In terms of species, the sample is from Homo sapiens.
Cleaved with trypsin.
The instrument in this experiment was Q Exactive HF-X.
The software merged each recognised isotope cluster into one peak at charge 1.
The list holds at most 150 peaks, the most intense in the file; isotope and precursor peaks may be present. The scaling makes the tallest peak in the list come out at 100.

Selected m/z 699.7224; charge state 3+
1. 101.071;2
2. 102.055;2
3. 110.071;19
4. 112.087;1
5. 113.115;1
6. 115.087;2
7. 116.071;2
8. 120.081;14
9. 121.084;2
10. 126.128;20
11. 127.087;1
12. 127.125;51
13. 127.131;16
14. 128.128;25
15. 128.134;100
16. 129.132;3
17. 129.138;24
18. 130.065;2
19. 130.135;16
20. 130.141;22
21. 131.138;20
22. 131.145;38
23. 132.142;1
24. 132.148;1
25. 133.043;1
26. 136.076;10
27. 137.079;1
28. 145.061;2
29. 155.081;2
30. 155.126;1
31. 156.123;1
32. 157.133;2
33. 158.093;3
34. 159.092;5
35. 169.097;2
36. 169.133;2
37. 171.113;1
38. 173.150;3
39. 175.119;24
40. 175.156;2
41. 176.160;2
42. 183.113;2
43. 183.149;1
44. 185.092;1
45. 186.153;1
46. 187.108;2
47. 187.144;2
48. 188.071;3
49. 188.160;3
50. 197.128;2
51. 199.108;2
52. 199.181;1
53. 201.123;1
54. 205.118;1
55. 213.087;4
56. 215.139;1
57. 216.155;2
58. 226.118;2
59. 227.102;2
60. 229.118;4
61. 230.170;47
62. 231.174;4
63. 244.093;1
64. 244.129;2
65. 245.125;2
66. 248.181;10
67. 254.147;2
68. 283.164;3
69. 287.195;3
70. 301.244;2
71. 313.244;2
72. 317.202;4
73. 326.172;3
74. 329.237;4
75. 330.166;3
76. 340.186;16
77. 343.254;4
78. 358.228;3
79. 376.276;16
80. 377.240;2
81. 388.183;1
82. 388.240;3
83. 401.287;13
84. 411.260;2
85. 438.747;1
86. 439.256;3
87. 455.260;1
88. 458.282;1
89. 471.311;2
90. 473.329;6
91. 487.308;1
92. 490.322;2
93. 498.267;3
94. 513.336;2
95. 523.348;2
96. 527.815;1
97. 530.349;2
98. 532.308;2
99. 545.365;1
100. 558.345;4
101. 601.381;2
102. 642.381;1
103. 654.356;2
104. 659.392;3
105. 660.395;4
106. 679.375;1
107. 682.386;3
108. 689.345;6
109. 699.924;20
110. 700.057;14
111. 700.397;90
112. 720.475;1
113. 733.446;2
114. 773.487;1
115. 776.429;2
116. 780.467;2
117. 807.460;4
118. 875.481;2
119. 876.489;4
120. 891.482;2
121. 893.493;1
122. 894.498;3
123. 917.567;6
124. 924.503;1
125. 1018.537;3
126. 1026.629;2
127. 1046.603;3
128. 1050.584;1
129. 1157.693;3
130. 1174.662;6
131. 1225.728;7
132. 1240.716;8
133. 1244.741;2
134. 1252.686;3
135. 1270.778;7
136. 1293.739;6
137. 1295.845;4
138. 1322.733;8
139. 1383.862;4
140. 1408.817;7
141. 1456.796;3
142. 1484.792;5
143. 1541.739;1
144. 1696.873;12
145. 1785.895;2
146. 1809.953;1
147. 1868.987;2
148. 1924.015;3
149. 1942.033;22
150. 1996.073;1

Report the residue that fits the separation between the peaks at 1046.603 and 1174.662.
Between the peaks lies a gap of 128.059, matching glutamine (Q), for which the residue mass is 128.059.

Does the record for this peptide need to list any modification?
Yes, it is modified: a TMT 6/10/11-plex tag on the N-terminus and a TMT 6/10/11-plex tag on K5.

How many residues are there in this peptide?
Residue count: 13.

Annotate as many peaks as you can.
128.134 = reporter, 127.125 = reporter, 230.170 = whole tag, 131.145 = reporter, 128.128 = reporter, 175.119 = y1, 129.138 = reporter, 130.141 = reporter, 126.128 = reporter, 131.138 = reporter, 127.131 = reporter, 130.135 = reporter, 120.081 = F immonium, 401.287 = y3, 1696.873 = b10, 136.076 = Y immonium, 1408.817 = y9, 689.345 = b4, 1174.662 = b6, 159.092 = W immonium, 1484.792 = b8, 317.202 = b1, 231.174 = whole tag isotope, 129.132 = reporter, 1046.603 = b5, 158.093 = y1-NH3, 388.240 = b2, 439.256 = int. PDLI, 1456.796 = a8, 326.172 = int. PDL, 101.071 = Q immonium, 121.084 = F immonium isotope, 776.429 = y6, 132.142 = reporter isotope, 1809.953 = b11, 132.148 = reporter isotope, 112.087 = R-NH3 immonium, 137.079 = Y immonium isotope

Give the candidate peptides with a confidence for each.
(tmt)-SAWDK(tmt)QFYPDLIR
Assignment confidence: secure

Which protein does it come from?
Methanethiol oxidase (SELENBP1, Q13228), residues 407 to 419.

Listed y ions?
y1, y3, y6 and y9.

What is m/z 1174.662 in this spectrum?
The ion b6 accounts for m/z 1174.662: the first 6 residues (SAWDKQ), charge 1+.